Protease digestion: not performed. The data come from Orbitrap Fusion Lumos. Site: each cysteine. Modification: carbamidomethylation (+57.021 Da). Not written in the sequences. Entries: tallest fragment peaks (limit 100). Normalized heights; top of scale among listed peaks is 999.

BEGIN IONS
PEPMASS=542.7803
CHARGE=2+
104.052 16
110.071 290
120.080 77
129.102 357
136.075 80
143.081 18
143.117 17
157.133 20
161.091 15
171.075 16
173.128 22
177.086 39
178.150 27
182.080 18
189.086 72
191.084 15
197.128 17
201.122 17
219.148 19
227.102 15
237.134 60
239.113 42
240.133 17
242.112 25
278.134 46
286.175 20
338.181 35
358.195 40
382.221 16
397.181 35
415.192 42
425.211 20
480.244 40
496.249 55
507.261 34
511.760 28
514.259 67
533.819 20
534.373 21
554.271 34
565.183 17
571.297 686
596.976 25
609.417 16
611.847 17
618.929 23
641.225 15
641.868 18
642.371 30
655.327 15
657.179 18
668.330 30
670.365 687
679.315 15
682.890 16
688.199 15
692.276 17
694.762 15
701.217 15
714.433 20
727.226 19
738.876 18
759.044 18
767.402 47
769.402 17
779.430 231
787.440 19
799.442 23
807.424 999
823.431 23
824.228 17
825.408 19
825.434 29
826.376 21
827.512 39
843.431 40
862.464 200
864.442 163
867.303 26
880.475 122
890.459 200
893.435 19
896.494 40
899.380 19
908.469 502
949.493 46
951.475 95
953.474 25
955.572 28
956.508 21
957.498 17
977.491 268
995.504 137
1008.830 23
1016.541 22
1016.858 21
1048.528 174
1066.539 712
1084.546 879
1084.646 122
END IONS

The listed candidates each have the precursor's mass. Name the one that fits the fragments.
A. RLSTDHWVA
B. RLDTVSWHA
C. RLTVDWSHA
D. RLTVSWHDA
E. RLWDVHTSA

It is E, RLWDVHTSA. Looking at matched b and y ions, we get 1 for A, 1 for B, 1 for C, 2 for D and 9 for E.

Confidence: very high, 99%
Peak identities:
177.09 → y2+
278.13 → y3+
415.19 → y4+
514.26 → y5+
571.30 → b4+
670.37 → b5+
807.42 → b6+
908.47 → b7+
995.50 → b8+
397.18 → y4-H2O+
496.25 → y5-H2O+
554.27 → b4-NH3+
890.46 → b7-H2O+
977.49 → b8-H2O+
642.37 → a5+
779.43 → a6+
880.48 → a7+
1084.55 → prec+
161.09 → internal-TS-CO
171.08 → internal-TS-H2O
189.09 → internal-TS
237.13 → internal-VH
239.11 → internal-HT
338.18 → internal-VHT
425.21 → internal-VHTS
110.07 → immonium H